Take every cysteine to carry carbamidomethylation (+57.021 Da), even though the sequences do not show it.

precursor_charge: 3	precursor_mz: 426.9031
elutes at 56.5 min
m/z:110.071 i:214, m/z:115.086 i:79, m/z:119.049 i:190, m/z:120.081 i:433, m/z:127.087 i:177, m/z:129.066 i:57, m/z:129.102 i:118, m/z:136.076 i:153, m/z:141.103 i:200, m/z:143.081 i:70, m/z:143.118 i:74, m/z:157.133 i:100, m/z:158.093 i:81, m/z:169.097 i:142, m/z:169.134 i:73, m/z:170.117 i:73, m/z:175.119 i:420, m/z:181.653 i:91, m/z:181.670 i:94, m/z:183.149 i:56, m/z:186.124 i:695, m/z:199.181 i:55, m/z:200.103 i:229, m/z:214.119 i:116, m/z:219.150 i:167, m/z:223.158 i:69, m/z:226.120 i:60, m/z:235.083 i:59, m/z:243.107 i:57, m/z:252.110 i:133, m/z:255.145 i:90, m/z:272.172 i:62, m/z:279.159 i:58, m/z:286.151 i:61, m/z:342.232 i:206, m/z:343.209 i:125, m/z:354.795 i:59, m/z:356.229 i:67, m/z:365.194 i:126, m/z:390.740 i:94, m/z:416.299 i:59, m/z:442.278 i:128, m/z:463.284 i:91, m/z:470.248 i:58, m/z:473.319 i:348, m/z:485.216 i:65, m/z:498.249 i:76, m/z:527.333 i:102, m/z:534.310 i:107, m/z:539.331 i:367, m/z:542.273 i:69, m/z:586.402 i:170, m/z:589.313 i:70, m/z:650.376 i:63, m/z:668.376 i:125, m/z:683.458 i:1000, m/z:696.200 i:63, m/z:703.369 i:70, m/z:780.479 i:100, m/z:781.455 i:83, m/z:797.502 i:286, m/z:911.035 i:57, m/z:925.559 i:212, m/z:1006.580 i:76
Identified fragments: 120.081 (imm(F)), 175.119 (y1), 539.331 (y5), 110.071 (imm(H)), 219.150 (a2), 442.278 (y4), 365.194 (int. NHI), 343.209 (y3), 668.376 (y6), 255.145 (y2-NH3), 781.455 (y7), 158.093 (y1-NH3), 498.249 (b4), 272.172 (y2), 470.248 (a4)
ID: FVNHIEPVAPR 0.99
Monoisotopic mass: 1277.6881 Da; Precursor error: -0.5 ppm; Explained intensity: 27%; Cleavages seen: 7 of 10; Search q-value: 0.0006; From protein: Alkyl hydroperoxide reductase Rv2159c (Rv2159c, O06218)

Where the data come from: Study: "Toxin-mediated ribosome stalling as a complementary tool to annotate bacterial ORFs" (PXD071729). Derived from Mycobacterium tuberculosis H37Rv. The study uses induction of the ribosome-stalling toxin VapC4 in Mycobacterium tuberculosis to find newly synthesized proteins and help annotate open reading frames. A vapC4 expression plasmid was induced (or not) with anhydrotetracycline in a parental strain and a vapBC4 deletion strain, and nascent proteins were labelled and enriched. Proteins were digested with trypsin. MS instrument: Orbitrap Eclipse.